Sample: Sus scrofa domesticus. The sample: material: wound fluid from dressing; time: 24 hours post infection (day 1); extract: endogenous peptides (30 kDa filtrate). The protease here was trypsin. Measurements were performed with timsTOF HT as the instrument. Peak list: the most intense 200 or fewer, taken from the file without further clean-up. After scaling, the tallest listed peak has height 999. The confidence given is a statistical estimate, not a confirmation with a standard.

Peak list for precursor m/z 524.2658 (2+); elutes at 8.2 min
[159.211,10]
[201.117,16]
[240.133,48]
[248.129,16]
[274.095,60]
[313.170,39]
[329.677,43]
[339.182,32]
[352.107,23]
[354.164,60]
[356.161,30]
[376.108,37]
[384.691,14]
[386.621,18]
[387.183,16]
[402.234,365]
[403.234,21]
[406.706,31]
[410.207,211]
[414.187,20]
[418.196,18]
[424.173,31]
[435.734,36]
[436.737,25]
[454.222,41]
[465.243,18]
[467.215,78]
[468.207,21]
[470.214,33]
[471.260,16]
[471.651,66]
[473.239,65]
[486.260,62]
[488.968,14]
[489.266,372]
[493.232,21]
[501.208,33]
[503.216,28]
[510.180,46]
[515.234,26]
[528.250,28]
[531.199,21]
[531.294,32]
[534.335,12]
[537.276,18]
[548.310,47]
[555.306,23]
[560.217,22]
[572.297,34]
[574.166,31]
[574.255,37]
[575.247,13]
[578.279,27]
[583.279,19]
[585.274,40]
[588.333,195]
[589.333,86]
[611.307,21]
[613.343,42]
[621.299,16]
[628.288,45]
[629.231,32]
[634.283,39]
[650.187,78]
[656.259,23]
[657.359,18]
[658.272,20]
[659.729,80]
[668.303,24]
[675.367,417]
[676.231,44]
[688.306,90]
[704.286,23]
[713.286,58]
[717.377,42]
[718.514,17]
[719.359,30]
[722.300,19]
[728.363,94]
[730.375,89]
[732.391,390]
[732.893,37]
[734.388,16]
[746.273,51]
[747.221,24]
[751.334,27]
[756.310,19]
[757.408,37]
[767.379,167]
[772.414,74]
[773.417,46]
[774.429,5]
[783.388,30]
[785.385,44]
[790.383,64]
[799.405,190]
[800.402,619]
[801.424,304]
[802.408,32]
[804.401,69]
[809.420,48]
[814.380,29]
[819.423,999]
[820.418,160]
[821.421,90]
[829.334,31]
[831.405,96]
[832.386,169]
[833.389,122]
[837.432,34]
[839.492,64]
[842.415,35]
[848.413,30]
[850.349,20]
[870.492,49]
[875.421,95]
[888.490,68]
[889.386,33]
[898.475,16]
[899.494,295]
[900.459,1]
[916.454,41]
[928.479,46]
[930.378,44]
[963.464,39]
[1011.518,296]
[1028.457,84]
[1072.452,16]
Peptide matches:
1) EVSGSVSPGTK (confidence 99%)
Precursor error: -7.0 ppm | Intensity explained: 33% | Bonds covered: 6 of 10 | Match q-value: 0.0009 | Precursor neutral mass: 1046.517 Da | Residues whose order the peaks leave open: E1-V2, P8-K11
Peak annotations:
mz,ion
329.677,y(7)-NH3++
402.234,y(4)
403.234,y(4) M+1
410.207,y(9)++
471.260,y(5)-H2O
489.266,y(5)
588.333,y(6)
589.333,y(6) M+1
628.288,b(7)-H2O
657.359,y(7)-H2O
675.367,y(7)
732.391,y(8)
819.423,y(9)